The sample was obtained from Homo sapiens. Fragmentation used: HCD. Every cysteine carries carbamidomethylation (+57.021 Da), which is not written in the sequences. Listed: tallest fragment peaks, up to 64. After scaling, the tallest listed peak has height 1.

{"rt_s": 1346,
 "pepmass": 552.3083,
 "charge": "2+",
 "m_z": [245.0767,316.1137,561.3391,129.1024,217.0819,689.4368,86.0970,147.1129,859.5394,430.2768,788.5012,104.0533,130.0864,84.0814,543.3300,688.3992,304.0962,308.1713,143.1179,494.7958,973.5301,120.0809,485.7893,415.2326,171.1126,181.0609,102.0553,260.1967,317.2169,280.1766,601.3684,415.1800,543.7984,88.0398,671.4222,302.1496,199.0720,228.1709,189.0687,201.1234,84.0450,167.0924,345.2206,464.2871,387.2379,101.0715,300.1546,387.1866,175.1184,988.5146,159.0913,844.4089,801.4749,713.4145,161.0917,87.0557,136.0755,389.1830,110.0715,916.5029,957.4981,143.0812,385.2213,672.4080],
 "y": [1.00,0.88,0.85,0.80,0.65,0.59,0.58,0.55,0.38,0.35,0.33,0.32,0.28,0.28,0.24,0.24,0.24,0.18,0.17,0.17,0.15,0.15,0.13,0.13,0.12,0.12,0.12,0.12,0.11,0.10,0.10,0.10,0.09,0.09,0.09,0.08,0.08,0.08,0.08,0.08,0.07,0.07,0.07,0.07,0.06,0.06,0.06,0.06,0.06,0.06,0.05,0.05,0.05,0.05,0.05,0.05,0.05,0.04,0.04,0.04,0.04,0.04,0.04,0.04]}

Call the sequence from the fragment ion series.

Precursor m/z 552.3083 at 2+ works out to 1102.602 Da neutral mass.

y series, C-terminal end first, starting from the mass of water plus a proton (19.018):
y1 147.1129: +128.0951 = K
y2 260.1967: +113.0838 = L/I
y3 317.2169: +57.0202 = G
y4 464.2871: +147.0702 = F
y5 561.3391: +97.0520 = P
y6 689.4368: +128.0977 = K
y7 788.5012: +99.0644 = V
y8 859.5394: +71.0382 = A
Delta (MH+ - last y): 244.07 = possibly D + E, or M(+15.99) + P (order not shown)

b series from the N-terminal end, starting value H+ (1.007):
b2 245.0767: +244.0694 = possibly D + E, or M(+15.99) + P (order not shown)
b3 316.1137: +71.0370 = A
b4 415.1800: +99.0663 = V
b? 957.4981: +542.3181 = residues left unassigned
Beyond the last b ion, up to the whole peptide (MH+, less water): 128.10 = K

That gives [244.0694 Da]AVKPFGLK; these steps do not settle the rest. Any L could be I.

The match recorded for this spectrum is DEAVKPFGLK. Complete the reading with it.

244.0694 Da is DE, whose residues add up to 244.070.
Peptide mass: 1102.602 Da (calculated).

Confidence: confident
Fragment matches: 147.1129 y1, 260.1967 y2, 317.2169 y3, 464.2871 y4, 561.3391 y5, 689.4368 y6, 345.2206 y6^2, 788.5012 y7, 859.5394 y8, 430.2768 y8^2, 494.7958 y9^2, 245.0767 b2, 316.1137 b3, 415.1800 b4, 957.4981 b9, 129.1024 y1-H2O, 130.0864 y1-NH3, 672.4080 y6-NH3, 485.7893 y9-H2O^2, 88.0398 a1, 217.0819 a2, 387.1866 a4, 543.7984 parent-NH3^2, 143.1179 int AV-CO, 171.1126 int AV, 228.1709 int VK, 300.1546 int EAV, 302.1496 int PFG, 415.2326 int PFGL, 84.0450 immonium E-H2O, 84.0814 immonium K-NH3, 86.0970 immonium L/I, 102.0553 immonium E, 120.0809 immonium F